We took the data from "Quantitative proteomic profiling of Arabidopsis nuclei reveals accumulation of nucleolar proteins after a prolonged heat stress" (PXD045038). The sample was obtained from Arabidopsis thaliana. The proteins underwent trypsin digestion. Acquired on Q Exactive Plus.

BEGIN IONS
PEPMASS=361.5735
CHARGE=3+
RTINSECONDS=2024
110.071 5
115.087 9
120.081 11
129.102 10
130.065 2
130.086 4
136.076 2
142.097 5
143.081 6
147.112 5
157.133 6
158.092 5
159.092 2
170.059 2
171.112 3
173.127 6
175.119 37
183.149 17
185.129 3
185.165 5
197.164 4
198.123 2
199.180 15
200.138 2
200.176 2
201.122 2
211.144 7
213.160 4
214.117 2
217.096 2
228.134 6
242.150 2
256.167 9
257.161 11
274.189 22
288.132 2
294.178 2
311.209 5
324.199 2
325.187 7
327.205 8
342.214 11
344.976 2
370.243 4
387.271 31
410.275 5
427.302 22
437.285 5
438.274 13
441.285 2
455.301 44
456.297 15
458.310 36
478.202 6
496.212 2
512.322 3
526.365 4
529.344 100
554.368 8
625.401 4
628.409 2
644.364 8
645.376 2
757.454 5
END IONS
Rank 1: KVNLVAALVR, 99%
Modifications: none; Elemental formula: C49H91N15O12; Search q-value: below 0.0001; Order not shown by the fragments: K1-N3
Ions assigned:
529.344,y5
455.301,b4
175.119,y1
458.310,y4
387.271,y3
274.189,y2
427.302,a4
438.274,b4-NH3
342.214,b3
257.161,y2-NH3
115.087,AA-CO internal
256.167,AAL internal
327.205,VNL internal
554.368,b5
211.144,b2-NH3
325.187,b3-NH3
228.134,NL internal
143.081,AA internal
157.133,AL-CO internal
437.285,b4-H2O
158.092,y1-NH3
185.165,LV-CO internal
213.160,LV internal
625.401,b6
370.243,y3-NH3
185.129,AL internal
171.112,VA internal
512.322,y5-NH3
324.199,b3-H2O
441.285,y4-NH3
200.176,a2
214.117,VN internal
242.150,VAA internal
200.138,NL-CO internal
628.409,y6